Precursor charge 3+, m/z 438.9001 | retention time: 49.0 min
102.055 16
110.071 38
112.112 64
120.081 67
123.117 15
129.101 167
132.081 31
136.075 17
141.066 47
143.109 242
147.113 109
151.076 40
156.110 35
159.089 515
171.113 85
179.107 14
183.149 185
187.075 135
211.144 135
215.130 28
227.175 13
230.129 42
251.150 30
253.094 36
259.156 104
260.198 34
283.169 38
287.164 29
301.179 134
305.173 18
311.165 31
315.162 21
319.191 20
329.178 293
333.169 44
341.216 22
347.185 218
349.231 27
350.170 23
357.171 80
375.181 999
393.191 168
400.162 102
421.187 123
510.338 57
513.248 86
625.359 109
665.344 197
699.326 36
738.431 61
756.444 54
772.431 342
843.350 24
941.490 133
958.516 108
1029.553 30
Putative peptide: VADAWFDHILK - very strong
Precursor mass error: +1.3 ppm | Cleavages seen: 8 of 10 | Measured neutral mass: 1313.678 Da | Specificity: one end was not made by the enzyme | Residues the ladder does not order: V1-A2, H8-I9
What each peak is:
- 110.07: imm(H)
- 120.08: imm(F)
- 129.10: y1-H2O
- 147.11: y1
- 171.11: b2
- 260.20: y2
- 357.17: b4
- 400.16: int. FDH
- 510.34: y4
- 513.25: int. FDHI
- 625.36: y5
- 772.43: y6
- 941.49: y7-NH3
- 958.52: y7
- 1029.55: y8

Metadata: enzyme=trypsin.